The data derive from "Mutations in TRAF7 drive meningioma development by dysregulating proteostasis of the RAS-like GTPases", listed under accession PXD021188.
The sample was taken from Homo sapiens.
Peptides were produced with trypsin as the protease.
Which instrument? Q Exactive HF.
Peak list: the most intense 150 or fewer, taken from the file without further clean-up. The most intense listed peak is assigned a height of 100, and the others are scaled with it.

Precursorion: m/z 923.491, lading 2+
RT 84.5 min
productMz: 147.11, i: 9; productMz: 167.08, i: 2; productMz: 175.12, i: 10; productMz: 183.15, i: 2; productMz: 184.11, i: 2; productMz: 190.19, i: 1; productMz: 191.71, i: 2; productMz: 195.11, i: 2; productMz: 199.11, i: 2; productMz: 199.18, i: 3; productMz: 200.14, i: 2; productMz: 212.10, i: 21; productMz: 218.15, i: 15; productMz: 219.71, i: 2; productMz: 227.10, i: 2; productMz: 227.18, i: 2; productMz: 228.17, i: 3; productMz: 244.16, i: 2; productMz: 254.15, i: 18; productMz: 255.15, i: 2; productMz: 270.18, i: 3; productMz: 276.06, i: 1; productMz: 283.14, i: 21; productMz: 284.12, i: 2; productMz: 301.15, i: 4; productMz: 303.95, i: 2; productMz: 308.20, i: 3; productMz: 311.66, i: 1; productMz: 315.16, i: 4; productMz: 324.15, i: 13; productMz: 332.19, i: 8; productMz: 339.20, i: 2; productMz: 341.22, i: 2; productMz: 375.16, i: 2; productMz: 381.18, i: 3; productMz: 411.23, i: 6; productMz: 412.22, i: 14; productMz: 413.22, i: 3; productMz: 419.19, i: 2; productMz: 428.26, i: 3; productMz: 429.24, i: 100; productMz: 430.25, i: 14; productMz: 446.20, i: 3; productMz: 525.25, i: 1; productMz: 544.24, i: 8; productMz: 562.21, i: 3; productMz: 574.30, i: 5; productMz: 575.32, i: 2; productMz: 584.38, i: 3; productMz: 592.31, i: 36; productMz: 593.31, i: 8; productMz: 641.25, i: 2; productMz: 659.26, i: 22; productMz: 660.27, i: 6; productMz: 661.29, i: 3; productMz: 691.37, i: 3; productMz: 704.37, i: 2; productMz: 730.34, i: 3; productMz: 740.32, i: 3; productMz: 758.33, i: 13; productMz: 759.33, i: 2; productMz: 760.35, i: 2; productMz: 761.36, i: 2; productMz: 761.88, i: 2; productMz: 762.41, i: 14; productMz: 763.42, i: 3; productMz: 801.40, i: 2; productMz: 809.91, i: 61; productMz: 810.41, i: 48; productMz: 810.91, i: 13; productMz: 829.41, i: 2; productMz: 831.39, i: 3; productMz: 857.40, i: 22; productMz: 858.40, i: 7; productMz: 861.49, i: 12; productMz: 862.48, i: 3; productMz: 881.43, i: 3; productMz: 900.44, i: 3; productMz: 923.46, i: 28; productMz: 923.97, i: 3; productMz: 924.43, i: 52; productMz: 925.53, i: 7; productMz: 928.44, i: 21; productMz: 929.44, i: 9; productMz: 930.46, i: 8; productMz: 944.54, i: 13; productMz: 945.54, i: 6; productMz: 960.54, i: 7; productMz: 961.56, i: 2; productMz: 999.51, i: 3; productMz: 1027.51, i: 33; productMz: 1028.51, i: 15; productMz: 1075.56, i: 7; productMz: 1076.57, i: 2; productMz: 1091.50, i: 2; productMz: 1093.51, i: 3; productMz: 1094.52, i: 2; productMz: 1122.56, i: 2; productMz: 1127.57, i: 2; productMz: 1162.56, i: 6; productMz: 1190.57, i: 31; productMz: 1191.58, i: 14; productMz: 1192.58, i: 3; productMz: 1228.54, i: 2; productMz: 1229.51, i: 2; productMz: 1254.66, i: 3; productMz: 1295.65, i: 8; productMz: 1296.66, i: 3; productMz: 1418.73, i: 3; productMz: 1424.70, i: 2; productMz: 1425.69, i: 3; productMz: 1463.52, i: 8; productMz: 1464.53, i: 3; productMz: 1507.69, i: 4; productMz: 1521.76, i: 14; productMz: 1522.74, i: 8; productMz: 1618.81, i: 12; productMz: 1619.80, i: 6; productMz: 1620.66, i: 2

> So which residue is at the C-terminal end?
Lysine, K.

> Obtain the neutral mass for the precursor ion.
Mass (neutral) 1844.967 Da, computed as (m/z − 1.00728) × 2.

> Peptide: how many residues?
Number of residues: 17.

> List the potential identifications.
VKPPEGYDVVAVYPNAK
How sure: near certain
Runners-up: none

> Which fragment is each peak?
y1 = 147.11; y2 = 218.15; y3 = 332.19; y4 = 429.24; y5 = 592.31; y6 = 691.37; y7 = 762.41; y8 = 861.49; y9 = 960.54; y10 = 1075.56; y12 = 1295.65; y13 = 1424.70; y14 = 1521.76; y15 = 1618.81; y15++ = 809.91; b2 = 228.17; b12 = 1254.66; y2-H2O = 200.14; y3-NH3 = 315.16; y4-NH3 = 412.22; y15-NH3++ = 801.40; b3-NH3 = 308.20; int. PN-CO = 184.11; int. PP = 195.11; int. PE-CO = 199.11; int. PN = 212.10; int. PE = 227.10; int. VVA = 270.18; int. PNA = 283.14; int. PEG = 284.12; int. PPE = 324.15; int. YPN = 375.16; int. PPEG = 381.18; int. YPNA = 446.20; int. PPEGY = 544.24; int. PEGYD = 562.21; int. PPEGYD = 659.26; int. PEGYDV = 661.29; y4-NH3 iso1 = 413.22; y4 iso1 = 430.25; y5 iso1 = 593.31; int. PPEGYD iso1 = 660.27; y7 iso1 = 763.42; y15++ iso1 = 810.41; y15++ iso2 = 810.91; y10 iso1 = 1076.57; y12 iso1 = 1296.66; y15 iso1 = 1619.80

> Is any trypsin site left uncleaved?
The peptide contains none.